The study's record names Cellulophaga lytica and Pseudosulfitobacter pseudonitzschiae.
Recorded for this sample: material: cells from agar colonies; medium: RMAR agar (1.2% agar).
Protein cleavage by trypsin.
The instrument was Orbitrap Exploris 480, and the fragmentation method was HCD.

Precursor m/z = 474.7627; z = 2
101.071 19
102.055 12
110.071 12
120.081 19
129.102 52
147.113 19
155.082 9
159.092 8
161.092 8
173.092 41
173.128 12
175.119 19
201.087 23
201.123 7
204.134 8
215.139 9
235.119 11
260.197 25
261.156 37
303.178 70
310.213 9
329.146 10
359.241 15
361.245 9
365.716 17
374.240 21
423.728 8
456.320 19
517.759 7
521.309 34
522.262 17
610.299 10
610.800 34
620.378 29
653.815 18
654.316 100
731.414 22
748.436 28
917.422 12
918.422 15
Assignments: 147.113 [y1 +K], 204.134 [y2 +G], 261.156 [y3 +G], 374.240 [y4 +I], 521.309 [y5 +F], 620.378 [y6 +V], 748.436 [y7 +Q], 201.087 [b2 +AE], 329.146 [b3 +Q], 129.102 [y1-18], 731.414 [y7-17], 173.092 [a2], 101.071 [immonium Q], 102.055 [immonium E], 120.081 [immonium F]
Top hit: AEQVFIGGK
Confidence in the match: near certain
Precursor error: +3.4 ppm; Protein match: Amidohydrolase 3 (Celly_2288, F0RGB7); Location: 528-536; Taxon: Cellulophaga lytica; Measured neutral mass: 947.511 Da